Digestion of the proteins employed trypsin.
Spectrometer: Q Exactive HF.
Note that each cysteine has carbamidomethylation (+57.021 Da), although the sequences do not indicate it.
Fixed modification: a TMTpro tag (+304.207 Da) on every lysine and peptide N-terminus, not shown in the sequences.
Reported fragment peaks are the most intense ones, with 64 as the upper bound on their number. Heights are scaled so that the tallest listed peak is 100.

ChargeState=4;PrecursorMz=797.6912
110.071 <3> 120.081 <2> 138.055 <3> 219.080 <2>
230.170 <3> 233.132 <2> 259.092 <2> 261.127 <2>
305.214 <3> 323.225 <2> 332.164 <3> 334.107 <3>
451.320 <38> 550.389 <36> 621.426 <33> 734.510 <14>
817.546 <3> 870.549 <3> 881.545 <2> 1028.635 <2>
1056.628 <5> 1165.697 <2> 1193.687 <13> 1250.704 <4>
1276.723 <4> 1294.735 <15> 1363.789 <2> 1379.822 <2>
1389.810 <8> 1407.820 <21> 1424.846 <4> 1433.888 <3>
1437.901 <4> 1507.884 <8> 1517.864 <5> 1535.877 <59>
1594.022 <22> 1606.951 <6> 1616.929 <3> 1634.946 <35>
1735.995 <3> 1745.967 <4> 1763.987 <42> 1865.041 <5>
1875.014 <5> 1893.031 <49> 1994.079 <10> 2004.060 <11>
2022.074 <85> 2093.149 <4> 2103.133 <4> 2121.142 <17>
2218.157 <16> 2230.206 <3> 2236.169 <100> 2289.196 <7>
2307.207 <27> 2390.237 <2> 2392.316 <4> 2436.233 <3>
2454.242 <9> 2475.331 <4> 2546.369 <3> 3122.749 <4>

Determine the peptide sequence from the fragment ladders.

Precursor m/z = 797.6912, charge = 4+, neutral mass = 3186.736 Da.

Series: y; read from: C-terminus; start: water plus a proton (19.018):
y1 451.320: +432.302 = K(+304.21)
y2 550.389: +99.069 = V
y3 621.426: +71.037 = A
y4 734.510: +113.084 = L/I
y5 881.545: +147.035 = M(+15.99)
Beyond the last y ion, up to the whole peptide (MH+): 2306.20 = a stretch that the mass alone does not identify

We read the b series from the N-terminus, starting from a proton (1.007):
b ion 870.549: +869.542 = a stretch that the mass alone does not identify
b ion 1056.628: +186.079 = W
b ion 1193.687: +137.059 = H
b ion 1294.735: +101.048 = T
b ion 1407.820: +113.085 = L/I
b ion 1535.877: +128.057 = Q
b ion 1634.946: +99.069 = V
b ion 1763.987: +129.041 = E
b ion 1893.031: +129.044 = E
b ion 2022.074: +129.043 = E
b ion 2121.142: +99.068 = V
b ion 2236.169: +115.027 = D
b ion 2307.207: +71.038 = A
b ion 2454.242: +147.035 = M(+15.99)

These steps get as far as <869.542>WHTLQVEEEVDAM(ox)LAVK, leaving the gaps open. Leu and Ile weigh the same, so both are written L.

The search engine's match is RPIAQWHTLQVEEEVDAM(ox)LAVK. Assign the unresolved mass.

869.542: (tmtpro)-RPIAQ, 869.541 by calculation
The peptide's calculated mass is 3186.736 Da.

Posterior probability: 99%
Ions assigned: 2236.169 (b16); 2022.074 (b14); 1535.877 (b10); 1893.031 (b13); 1763.987 (b12); 451.320 (y1); 550.389 (y2); 1634.946 (b11); 621.426 (y3); 2307.207 (b17); 1407.820 (b9); 2121.142 (b15); 2218.157 (b16-H2O); 1294.735 (b8); 734.510 (y4); 1193.687 (b7); 2004.060 (b14-H2O); 1994.079 (a14); 2454.242 (b18); 1507.884 (a10); 1389.810 (b9-H2O); 2289.196 (b17-H2O); 1606.951 (a11); 1517.864 (b10-H2O); 1865.041 (a13); 1056.628 (b6); 1875.014 (b13-H2O); 1276.723 (b8-H2O); 2093.149 (a15); 2103.133 (b15-H2O); 1745.967 (b12-H2O); 1735.995 (a12); 334.107 (int. DAM(ox)); 110.071 (immonium H); 2436.233 (b18-H2O); 1616.929 (b11-H2O); 305.214 (tag ion); 817.546 (y5-CH4SO); 332.164 (int. AM(ox)L); 870.549 (b5); 1379.822 (a9); 1165.697 (a7); 233.132 (int. M(ox)L-CO); 259.092 (int. EE); 881.545 (y5); 261.127 (int. M(ox)L); 2390.237 (b18-CH4SO); 219.080 (int. AM(ox)); 1028.635 (a6)